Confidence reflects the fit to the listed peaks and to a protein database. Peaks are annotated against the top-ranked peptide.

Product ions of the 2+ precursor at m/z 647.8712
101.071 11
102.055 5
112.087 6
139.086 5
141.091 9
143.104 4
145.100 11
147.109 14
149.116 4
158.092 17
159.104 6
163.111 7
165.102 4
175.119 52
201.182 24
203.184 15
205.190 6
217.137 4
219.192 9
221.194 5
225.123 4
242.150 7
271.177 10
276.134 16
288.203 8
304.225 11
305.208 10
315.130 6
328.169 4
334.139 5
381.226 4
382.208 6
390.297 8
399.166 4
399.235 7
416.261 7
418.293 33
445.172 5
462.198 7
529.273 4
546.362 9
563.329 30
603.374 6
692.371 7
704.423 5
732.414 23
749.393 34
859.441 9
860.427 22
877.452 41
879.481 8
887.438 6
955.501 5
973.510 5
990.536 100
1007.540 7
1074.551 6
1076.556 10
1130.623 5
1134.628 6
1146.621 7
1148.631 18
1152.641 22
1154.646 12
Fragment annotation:
- y1+, 175.119
- y7+, 877.452
- y6+, 749.393
- b1+, 418.293
- y4+, 563.329
- b4+, 732.414
- y7-NH3+, 860.427
- y1-NH3+, 158.092
- int FQ, 276.134
- immonium Q, 101.071
- y2-NH3+, 271.177
- y7-H2O+, 859.441
- y2+, 288.203
- a1+, 390.297
- b5+, 879.481
- int QL, 242.150
- int QGEF, 462.198
- y3-NH3+, 399.235
- y3+, 416.261
- y5+, 692.371
- b6+, 1007.540
- immonium R-NH3, 112.087
- int QGE, 315.130
- b3+, 603.374
- a4+, 704.423
- immonium E, 102.055
- int GEF, 334.139
Possible sequences:
1) [iTRAQ8plex]-LQGEFQLR, probability 99%
Modified residues: an iTRAQ 8-plex tag on the N-terminus; Molecular formula: C51[13C]7H95N16[15N]O16; Calculated mass: 1293.7348 Da

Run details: Sample source (organism): Capra hircus. Proteolytic enzyme: trypsin. Spectra from Q Exactive HF.